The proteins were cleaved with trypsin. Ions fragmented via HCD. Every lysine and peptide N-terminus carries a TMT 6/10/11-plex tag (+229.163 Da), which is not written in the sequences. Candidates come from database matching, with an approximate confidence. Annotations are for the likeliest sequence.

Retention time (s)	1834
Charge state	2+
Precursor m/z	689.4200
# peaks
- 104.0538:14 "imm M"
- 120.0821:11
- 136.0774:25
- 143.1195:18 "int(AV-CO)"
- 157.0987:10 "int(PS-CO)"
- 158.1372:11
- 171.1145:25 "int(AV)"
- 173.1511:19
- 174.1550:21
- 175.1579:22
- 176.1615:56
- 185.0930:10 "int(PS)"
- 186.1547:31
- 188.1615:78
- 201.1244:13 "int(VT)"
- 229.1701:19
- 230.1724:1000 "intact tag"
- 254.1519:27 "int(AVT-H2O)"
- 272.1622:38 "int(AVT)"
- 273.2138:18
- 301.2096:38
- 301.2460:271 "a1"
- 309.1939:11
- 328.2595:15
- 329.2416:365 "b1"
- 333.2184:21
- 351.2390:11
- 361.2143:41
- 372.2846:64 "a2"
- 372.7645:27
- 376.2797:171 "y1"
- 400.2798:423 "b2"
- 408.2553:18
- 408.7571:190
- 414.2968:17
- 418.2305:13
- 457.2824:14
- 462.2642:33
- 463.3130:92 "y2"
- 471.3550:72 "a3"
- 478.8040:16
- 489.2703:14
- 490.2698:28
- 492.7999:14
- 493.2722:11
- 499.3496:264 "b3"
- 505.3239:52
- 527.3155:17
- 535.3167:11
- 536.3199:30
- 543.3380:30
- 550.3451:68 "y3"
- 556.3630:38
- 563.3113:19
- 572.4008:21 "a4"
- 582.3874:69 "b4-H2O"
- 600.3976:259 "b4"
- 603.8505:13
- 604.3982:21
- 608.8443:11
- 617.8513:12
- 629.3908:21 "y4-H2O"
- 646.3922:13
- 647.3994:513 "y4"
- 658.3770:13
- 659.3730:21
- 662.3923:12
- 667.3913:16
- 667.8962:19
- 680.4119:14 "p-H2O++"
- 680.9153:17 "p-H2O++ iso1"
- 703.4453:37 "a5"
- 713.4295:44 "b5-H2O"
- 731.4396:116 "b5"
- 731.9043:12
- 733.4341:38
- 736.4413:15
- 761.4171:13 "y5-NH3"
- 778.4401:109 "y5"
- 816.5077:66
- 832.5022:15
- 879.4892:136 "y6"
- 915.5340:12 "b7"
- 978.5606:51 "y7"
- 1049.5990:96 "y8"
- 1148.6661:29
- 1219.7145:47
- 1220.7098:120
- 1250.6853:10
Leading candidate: VAVTMPSSK [0.99]
PTMs: only the fixed ones | Chemical formula: C55[13C]8H110N12[15N]2O17S | Mass error: +11.0 ppm | Share of listed intensity explained: 74% | Bonds covered: 8 of 8 | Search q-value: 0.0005 | Neutral mass: 1376.825 Da | Residues the ladder does not order: none